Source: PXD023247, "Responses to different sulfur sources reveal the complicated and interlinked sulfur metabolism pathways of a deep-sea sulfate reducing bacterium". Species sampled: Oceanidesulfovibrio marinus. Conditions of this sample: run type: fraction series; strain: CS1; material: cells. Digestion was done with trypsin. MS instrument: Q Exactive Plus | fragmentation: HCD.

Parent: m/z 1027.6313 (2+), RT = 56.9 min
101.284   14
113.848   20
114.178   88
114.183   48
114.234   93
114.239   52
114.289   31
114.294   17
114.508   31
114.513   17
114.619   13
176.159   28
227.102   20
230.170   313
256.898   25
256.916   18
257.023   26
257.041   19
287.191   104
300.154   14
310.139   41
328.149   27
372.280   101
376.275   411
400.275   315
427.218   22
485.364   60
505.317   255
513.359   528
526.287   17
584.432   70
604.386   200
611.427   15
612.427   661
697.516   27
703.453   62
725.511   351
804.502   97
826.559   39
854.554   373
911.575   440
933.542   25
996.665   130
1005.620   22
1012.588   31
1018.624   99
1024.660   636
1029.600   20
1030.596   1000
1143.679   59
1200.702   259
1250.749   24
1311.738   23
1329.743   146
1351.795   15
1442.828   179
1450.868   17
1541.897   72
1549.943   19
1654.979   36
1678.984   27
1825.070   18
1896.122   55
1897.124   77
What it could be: {"[TMT6plex]-GLLVLEGIPETVVEK[TMT6plex]": 0.99}
PTMs: a TMT 6/10/11-plex tag on the N-terminus and a TMT 6/10/11-plex tag on K15; Calculated mass: 2053.2440 Da; Explained intensity: 91%; Bond coverage: 14 of 14; Protein: UPF0597 protein E8L03_07345 (E8L03_07345, A0ABX6NGA8); Position in protein: 83-97; Observed mass: 2053.248 Da; Residues the ladder does not order: none
Explained peaks: 376.275 = y(1)+, 505.317 = y(2)+, 604.386 = y(3)+, 703.453 = y(4)+, 804.502 = y(5)+, 933.542 = y(6)+, 1030.596 = y(7)+, 1143.679 = y(8)+, 1200.702 = y(9)+, 1329.743 = y(10)+, 1442.828 = y(11)+, 1541.897 = y(12)+, 1654.979 = y(13)+, 287.191 = b(1)+, 400.275 = b(2)+, 513.359 = b(3)+, 612.427 = b(4)+, 725.511 = b(5)+, 854.554 = b(6)+, 911.575 = b(7)+, 1024.660 = b(8)+, 1250.749 = b(10)+, 1351.795 = b(11)+, 1450.868 = b(12)+, 1549.943 = b(13)+, 1678.984 = b(14)+, 1012.588 = y(7)-H2O+, 1311.738 = y(10)-H2O+, 372.280 = a(2)+, 485.364 = a(3)+, 584.432 = a(4)+, 697.516 = a(5)+, 826.559 = a(6)+, 996.665 = a(8)+, 1018.624 = parent-H2O++, 227.102 = internal-PE, 300.154 = internal-LEG, 310.139 = internal-PET-H2O, 328.149 = internal-PET, 427.218 = internal-PETV, 526.287 = internal-PETVV, 230.170 = whole tag